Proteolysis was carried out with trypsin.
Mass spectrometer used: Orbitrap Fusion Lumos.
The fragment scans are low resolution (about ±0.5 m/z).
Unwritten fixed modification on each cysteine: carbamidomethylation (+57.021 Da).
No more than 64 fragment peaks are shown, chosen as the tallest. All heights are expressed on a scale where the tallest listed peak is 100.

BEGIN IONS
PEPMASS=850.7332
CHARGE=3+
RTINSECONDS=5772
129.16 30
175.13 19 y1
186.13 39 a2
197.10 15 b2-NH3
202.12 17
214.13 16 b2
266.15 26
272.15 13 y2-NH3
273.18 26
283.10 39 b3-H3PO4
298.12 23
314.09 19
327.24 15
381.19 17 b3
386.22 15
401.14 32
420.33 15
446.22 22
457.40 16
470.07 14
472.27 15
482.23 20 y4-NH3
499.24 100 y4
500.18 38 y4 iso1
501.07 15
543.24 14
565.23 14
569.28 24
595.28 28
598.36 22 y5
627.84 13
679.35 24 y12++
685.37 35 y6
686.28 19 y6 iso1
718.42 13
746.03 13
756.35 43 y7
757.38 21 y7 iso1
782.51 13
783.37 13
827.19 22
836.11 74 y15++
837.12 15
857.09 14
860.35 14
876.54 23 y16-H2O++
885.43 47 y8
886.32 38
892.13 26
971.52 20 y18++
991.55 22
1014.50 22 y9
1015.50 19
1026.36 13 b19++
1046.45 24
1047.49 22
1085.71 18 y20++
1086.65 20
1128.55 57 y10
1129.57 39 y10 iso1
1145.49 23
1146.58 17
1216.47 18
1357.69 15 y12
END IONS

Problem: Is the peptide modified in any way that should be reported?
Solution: Yes, it has phosphorylation on S3.

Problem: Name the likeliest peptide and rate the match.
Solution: NVS(ph)PMGDVPTDTKNEEASVPINR
ID confidence: high

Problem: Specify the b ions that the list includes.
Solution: b2, b3 and b19.

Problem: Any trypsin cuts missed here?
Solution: Missed sites: 1, after K13.